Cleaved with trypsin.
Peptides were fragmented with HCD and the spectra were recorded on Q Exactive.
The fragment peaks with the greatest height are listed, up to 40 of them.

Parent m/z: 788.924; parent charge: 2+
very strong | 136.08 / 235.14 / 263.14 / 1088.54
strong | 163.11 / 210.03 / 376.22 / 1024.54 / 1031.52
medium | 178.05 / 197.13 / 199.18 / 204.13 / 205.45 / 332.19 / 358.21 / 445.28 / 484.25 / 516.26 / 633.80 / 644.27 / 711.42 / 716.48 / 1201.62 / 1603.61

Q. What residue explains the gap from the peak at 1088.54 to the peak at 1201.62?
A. The gap comes to 113.08. The residue that fits is leucine or isoleucine (L/I), residue mass 113.08.

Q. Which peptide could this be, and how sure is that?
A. YVLLGPM[Oxidation]DNILQGK
Conf.: 0.99

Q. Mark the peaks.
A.
immonium Y	136.08
y2	204.13
a2	235.14
b2	263.14
y3	332.19
b3-H2O	358.21
b3	376.22
y4	445.28
y9 2+	516.26
y10-CH4SO	1024.54
y9	1031.52
y10	1088.54
y11	1201.62

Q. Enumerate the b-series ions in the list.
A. b2 and b3.

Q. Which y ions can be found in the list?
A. y2, y3, y4, y9, y10 and y11.